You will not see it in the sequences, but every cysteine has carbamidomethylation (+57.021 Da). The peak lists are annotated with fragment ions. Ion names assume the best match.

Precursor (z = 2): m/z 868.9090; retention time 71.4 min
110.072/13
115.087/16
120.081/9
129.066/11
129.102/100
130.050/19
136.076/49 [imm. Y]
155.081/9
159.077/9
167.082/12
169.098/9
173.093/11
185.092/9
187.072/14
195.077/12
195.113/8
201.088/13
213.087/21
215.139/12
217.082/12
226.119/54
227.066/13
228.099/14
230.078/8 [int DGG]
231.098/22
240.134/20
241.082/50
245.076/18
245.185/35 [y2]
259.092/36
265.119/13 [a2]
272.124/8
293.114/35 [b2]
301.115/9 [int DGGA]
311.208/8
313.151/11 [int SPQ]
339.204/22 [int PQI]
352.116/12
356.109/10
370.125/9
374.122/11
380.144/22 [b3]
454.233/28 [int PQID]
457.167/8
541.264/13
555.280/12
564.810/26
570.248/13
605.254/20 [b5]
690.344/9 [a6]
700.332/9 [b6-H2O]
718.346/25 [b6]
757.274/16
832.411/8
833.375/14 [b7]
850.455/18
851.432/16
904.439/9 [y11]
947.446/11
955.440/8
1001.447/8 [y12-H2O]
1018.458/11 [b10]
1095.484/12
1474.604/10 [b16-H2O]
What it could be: {"YESPQIDGGAGGDSGTLL": "good"}
PTMs: none
Calculated monoisotopic mass: 1735.7901 Da
Intensity explained: 31%
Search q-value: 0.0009
Protein: Band 4.1-like protein 2 (EPB41L2, O43491)
Location: 906-923
Observed mass: 1735.803 Da
Stretches of unproven order: Y1-E2, P4-Q5, G8-A10, G11-T16

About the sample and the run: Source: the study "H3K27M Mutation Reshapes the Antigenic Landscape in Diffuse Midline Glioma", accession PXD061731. Taxon: Homo sapiens. The study asks how the H3K27M histone mutation shapes HLA class I peptide presentation in paediatric diffuse midline glioma. Patient-derived H3K27M-mutant cell lines and isogenic lines with the mutant allele knocked out were profiled by immunopeptidomics, basal and after IFN-gamma stimulation. This subset holds the untreated BT245 parental and knockout samples, each as two acetonitrile fraction pools. The sample: strain: BT245; material: cells; genotype: H3K27M knockout (mutant H3F3A allele disrupted); health: diffuse midline glioma, H3K27-altered; treatment: untreated; medium: tumour stem medium; extract: HLA class I immunoprecipitation (W6/32). Keep in mind that nobody digested this sample with a protease before measuring it. Spectra were acquired by HCD fragmentation; the instrument was Orbitrap Exploris 480.